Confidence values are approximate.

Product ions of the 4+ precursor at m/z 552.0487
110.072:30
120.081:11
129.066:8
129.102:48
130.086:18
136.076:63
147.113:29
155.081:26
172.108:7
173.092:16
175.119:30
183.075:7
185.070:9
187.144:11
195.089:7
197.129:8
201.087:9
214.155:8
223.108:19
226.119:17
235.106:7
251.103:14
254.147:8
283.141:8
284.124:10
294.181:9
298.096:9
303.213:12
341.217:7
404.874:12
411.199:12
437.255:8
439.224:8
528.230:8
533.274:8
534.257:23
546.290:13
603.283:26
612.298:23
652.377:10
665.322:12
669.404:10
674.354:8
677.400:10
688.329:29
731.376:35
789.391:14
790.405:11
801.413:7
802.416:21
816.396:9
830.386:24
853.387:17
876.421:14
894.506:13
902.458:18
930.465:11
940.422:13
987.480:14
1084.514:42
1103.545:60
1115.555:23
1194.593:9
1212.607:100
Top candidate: EIKPGVAAAGVPGAGGAAGGAGADRK
Match probability: 90%
Molecular formula: C93H157N31O31; Monoisotopic mass: 2204.1662 Da; Explained intensity: 37%; Backbone bonds with an ion: 11 of 25; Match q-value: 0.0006; From protein: Probable ATP-dependent RNA helicase DDX46 (LOC118271814, A0A9R0D888); Protein positions: 825-850; Protein's organism: Spodoptera frugiperda
Annotation:
| m/z | ion |
|---|---|
| 1212.607 | y15 |
| 129.102 | y1-H2O |
| 731.376 | y8 |
| 147.113 | y1 |
| 1115.555 | y14 |
| 802.416 | y9 |
| 130.086 | y1-NH3 |
| 226.119 | internal PGA |
| 987.480 | y12 |
| 546.290 | y5 |
| 894.506 | b10 |
| 404.874 | y15 3+ |
| 303.213 | y2 |
| 411.199 | internal PGAGGA |
| 930.465 | y11 |
| 677.400 | b7-H2O |
| 1194.593 | y15-H2O |
| 283.141 | internal PGAG |
| 674.354 | y7 |
| 254.147 | b5-H2O 2+ |

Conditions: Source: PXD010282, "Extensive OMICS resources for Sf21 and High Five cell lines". The study's record names Spodoptera frugiperda and Trichoplusia ni. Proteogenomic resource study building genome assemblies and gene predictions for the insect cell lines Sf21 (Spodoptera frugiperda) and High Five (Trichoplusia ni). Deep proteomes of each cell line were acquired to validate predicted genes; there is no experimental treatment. Conditions of this sample: strain: Sf21; material: cells; extract: tryptic peptides, high pH reversed-phase prefractionated; method: MaxQuant Andromeda peak list, HCD FTMS. Proteins were subjected to digestion with trypsin. Fragment peaks have been charge-reduced to 1+ wherever their charge could be determined.